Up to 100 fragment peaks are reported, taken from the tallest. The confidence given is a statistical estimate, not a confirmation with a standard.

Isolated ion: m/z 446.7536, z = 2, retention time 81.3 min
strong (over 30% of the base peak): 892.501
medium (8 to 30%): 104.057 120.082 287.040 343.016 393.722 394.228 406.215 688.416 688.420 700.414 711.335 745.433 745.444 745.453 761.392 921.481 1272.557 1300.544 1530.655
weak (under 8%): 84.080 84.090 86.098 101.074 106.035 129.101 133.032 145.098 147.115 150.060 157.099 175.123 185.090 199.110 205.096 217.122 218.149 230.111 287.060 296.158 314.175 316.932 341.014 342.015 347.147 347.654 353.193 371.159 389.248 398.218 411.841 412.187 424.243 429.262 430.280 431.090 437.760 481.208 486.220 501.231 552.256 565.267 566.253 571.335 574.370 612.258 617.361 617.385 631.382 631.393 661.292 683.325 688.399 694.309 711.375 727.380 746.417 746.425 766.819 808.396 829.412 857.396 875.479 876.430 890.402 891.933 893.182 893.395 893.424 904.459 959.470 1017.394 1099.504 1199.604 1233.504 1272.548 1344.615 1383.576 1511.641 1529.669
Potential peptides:
1. FGGGK[+57.0215]TLR | 0.40
Measured neutral mass: 891.493 Da
Marked peaks:
- y(1), 175.123
- y(3), 389.248
- y(4), 574.370
- y(5), 631.393
- y(6), 688.416
- y(7), 745.433
- b(2), 205.096
- precursor-H2O(2+), 437.760
- precursor, 892.501
- imm(L/I), 86.098
- imm(F), 120.082

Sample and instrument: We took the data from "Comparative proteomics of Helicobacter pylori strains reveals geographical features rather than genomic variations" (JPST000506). Sample details: organism: Helicobacter pylori. The proteins had been digested by trypsin.